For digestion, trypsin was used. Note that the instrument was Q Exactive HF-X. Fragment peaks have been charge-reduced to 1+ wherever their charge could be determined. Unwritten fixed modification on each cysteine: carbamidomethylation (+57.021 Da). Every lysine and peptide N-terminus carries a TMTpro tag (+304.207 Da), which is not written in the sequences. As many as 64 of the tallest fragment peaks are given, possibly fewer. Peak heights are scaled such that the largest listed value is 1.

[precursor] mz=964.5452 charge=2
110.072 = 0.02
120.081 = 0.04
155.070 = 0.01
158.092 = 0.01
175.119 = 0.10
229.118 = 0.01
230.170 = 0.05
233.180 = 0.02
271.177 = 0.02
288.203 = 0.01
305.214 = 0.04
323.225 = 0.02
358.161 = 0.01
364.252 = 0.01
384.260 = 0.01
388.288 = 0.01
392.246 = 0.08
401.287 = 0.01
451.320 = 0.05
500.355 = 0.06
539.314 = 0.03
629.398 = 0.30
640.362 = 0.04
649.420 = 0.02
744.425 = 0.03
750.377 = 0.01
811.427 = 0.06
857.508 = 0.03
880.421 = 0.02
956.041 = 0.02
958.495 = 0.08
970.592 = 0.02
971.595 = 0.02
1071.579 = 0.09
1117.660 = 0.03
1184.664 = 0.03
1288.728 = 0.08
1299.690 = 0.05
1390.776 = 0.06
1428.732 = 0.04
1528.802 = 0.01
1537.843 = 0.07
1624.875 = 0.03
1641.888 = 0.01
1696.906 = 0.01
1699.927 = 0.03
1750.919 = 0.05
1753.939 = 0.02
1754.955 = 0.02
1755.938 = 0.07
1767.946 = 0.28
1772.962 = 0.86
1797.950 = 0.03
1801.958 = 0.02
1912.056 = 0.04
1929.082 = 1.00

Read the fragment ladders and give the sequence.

The uncharged mass of the precursor at m/z 964.5452 (2+) is 1927.076 Da.

y-ion series, C-terminus onward, starting at 19.018 (water plus a proton):
y1 175.119: +156.101 = R
y2 288.203: +113.084 = L/I
y3 401.287: +113.084 = L/I
y4 500.355: +99.068 = V
y5 629.398: +129.043 = E
y6 744.425: +115.027 = D
y7 857.508: +113.083 = L/I
y8 970.592: +113.084 = L/I
y9 1117.660: +147.068 = F
y11 1288.728: +171.068 = maybe G + N; order not shown
Subtracting the last y ion from MH+: 639.36 = a stretch of undetermined residues

The b ions, taken from the N-terminus, build up from a proton (1.007):
b1 392.246: +391.239 = S with the terminal +304.21
b2 539.314: +147.068 = F
b3 640.362: +101.048 = T
b5 811.427: +171.065 = maybe G + N; order not shown
b6 958.495: +147.068 = F
b7 1071.579: +113.084 = L/I
b8 1184.664: +113.085 = L/I
b9 1299.690: +115.026 = D
b10 1428.732: +129.042 = E

Partial sequence: SFT[gap 171.065]FLLDEVLLR. Any L could be I.

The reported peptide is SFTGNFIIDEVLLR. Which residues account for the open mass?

GN accounts for the 171.065 gap (calc. 171.064).
Calculated mass 1927.074 Da; observed 1927.076 Da.

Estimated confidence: near certain
Interpreted peaks:
imm. F	120.08
y1-NH3	158.09
y1	175.12
y2-NH3	271.18
y2	288.20
tag ion	305.21
internal-IDE	358.16
a1	364.25
y3-NH3	384.26
b1	392.25
y3	401.29
y4	500.36
b2	539.31
y5	629.40
b3	640.36
y6	744.43
b5	811.43
y7	857.51
b6	958.50
y8	970.59
y8+i	971.60
b7	1071.58
y9	1117.66
b8	1184.66
y11	1288.73
b9	1299.69
b10	1428.73